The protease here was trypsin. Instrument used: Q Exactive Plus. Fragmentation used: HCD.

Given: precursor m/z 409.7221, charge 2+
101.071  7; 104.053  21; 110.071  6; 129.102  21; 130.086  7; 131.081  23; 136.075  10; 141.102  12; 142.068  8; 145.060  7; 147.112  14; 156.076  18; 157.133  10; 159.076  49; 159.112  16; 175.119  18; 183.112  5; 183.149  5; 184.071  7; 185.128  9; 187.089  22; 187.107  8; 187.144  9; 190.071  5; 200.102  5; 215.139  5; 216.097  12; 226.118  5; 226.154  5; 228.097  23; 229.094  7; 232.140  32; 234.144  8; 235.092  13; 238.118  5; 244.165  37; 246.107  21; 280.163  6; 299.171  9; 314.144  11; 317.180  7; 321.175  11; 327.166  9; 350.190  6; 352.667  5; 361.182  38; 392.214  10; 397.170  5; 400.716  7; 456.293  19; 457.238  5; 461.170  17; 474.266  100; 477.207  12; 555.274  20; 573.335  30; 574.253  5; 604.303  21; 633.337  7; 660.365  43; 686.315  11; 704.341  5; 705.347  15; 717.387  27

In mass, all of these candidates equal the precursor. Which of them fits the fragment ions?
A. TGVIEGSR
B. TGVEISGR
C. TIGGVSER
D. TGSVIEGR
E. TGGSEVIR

The answer is D. Matched b and y ions stand at 4 for A, 5 for B, 4 for C, 9 for D and 5 for E.

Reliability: 99%
Matched peaks:
a2+: 131.081
GS internal: 145.060
b2+: 159.076
SV-CO internal: 159.112
y1+: 175.119
SV internal: 187.107
b3-H2O+: 228.097
y2+: 232.140
b3+: 246.107
b4-H2O+: 327.166
y7-H2O++: 350.190
y3+: 361.182
prec-H2O++: 400.716
y4-NH3+: 457.238
y4+: 474.266
y5+: 573.335
y6+: 660.365
y7+: 717.387
Further peaks fit a co-eluting peptide: MMYASSK [z=2] - y1+ 147.112, y2+ 234.144, y3+ 321.175, y4+ 392.214, y5+ 555.274, y6+ 686.315